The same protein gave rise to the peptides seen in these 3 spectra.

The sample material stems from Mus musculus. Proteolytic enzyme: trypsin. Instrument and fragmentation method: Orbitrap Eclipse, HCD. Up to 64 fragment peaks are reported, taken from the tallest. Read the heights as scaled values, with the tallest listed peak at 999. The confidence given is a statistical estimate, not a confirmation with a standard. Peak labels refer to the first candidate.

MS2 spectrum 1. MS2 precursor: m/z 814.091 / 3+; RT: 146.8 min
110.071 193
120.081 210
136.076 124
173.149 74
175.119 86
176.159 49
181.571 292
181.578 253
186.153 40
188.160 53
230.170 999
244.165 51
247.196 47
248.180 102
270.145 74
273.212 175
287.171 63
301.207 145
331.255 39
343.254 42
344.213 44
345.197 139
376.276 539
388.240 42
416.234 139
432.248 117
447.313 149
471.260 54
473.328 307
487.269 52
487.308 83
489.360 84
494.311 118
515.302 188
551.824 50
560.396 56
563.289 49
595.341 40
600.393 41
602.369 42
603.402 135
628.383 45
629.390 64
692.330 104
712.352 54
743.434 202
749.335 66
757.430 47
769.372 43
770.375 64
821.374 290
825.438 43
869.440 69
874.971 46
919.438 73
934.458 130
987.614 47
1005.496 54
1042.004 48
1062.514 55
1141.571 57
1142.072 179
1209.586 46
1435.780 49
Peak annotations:
m/z 376.28: y1+
m/z 489.36: y2+
m/z 603.40: y3+
m/z 987.61: y6+
m/z 494.31: y6++
m/z 551.82: y7++
m/z 1435.78: y10+
m/z 874.97: y13++
m/z 301.21: b1+
m/z 432.25: b2+
m/z 563.29: b3+
m/z 692.33: b4+
m/z 821.37: b5+
m/z 934.46: b6+
m/z 1005.50: b7+
m/z 1062.51: b8+
m/z 1209.59: b9+
m/z 919.44: b14++
m/z 273.21: a1+
m/z 120.08: imm. F
m/z 230.17: tag ion
Peptide call: [TMT6plex]-AMMEEIAGFEDRLDNLK[TMT6plex]
Estimated probability: 0.99
Other possibilities: -

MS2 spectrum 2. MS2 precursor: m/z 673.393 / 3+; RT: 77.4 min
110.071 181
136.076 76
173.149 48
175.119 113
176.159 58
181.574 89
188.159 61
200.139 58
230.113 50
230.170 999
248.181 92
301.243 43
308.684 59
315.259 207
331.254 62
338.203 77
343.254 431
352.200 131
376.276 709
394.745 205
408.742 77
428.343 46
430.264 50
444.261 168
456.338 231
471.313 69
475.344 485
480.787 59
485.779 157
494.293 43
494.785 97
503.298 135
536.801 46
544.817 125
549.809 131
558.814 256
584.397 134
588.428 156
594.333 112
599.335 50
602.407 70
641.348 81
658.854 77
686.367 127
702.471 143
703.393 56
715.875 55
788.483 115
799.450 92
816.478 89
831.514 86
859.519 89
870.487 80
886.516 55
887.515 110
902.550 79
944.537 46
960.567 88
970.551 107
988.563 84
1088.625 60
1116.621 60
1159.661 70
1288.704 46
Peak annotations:
m/z 376.28: y1+
m/z 475.34: y2+
m/z 588.43: y3+
m/z 702.47: y4+
m/z 831.51: y5+
m/z 902.55: y6+
m/z 308.68: b3++
m/z 703.39: b4+
m/z 352.20: b4++
m/z 816.48: b5+
m/z 408.74: b5++
m/z 887.52: b6+
m/z 444.26: b6++
m/z 988.56: b7+
m/z 494.79: b7++
m/z 1116.62: b8+
m/z 558.81: b8++
m/z 594.33: b9++
m/z 658.85: b10++
m/z 715.88: b11++
m/z 599.34: b3-NH3+
m/z 686.37: b4-NH3+
m/z 799.45: b5-NH3+
m/z 870.49: b6-NH3+
m/z 970.55: b7-H2O+
m/z 485.78: b7-H2O++
m/z 549.81: b8-H2O++
m/z 788.48: a5+
m/z 859.52: a6+
m/z 960.57: a7+
m/z 1088.63: a8+
m/z 230.11: int TQ
m/z 230.17: tag ion
Peptide call: [TMT6plex]-RTESIATQAENLVK[TMT6plex]
Estimated probability: 0.99
Other possibilities: -

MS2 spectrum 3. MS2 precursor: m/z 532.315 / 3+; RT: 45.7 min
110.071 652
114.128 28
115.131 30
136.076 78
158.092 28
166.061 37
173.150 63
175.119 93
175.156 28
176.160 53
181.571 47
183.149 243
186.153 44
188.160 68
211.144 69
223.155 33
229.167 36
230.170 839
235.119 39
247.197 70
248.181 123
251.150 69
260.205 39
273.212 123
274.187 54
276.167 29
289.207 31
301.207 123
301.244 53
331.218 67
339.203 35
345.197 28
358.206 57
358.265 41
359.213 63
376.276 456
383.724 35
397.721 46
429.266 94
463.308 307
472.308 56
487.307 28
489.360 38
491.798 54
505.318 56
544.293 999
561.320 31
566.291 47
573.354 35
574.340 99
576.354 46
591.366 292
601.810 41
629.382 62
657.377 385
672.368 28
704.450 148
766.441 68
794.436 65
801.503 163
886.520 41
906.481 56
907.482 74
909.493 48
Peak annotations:
m/z 376.28: y1+
m/z 463.31: y2+
m/z 591.37: y3+
m/z 704.45: y4+
m/z 801.50: y5+
m/z 301.21: b1+
m/z 429.27: b2+
m/z 544.29: b3+
m/z 657.38: b4+
m/z 794.44: b5+
m/z 397.72: b5++
m/z 358.27: y1-H2O+
m/z 223.16: y2-H2O++
m/z 573.35: y3-H2O+
m/z 574.34: y3-NH3+
m/z 273.21: a1+
m/z 629.38: a4+
m/z 766.44: a5+
m/z 183.15: int PL-CO
m/z 211.14: int PL
m/z 235.12: int HP
m/z 251.15: int LH
m/z 339.20: int PLQ
m/z 110.07: imm. H
m/z 230.17: tag ion
Peptide call: [TMT6plex]-AQDLHPLQSK[TMT6plex]
Estimated probability: 0.99
Other possibilities: -

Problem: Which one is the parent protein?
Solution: Nesprin-1 (Syne1, Q6ZWR6).